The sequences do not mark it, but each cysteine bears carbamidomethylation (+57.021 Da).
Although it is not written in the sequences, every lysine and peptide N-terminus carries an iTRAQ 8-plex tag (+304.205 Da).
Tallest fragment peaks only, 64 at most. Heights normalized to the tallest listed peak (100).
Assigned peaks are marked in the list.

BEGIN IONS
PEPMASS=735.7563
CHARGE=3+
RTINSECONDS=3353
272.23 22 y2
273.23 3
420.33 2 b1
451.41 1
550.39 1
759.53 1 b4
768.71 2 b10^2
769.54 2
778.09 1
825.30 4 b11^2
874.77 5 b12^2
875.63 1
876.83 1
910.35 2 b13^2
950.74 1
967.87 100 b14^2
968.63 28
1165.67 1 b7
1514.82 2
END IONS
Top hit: DILIQYDRTLLVADPR (near certain, 99%)
Mods: only the fixed ones | Monoisotopic mass: 2204.2472 Da | Mass error: -0.0 ppm | Matched intensity: 77% | Bond coverage: 8 of 15 | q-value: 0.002

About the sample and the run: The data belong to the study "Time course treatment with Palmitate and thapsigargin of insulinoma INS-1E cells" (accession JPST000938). The sample under study is from Rattus rattus. The sample: material: INS-1E insulinoma cells; strain: INS-1E. The enzyme used for digestion was trypsin. Data were collected with CID fragmentation on LTQ Orbitrap Velos. MS2 resolution: low (0.5 m/z tolerance).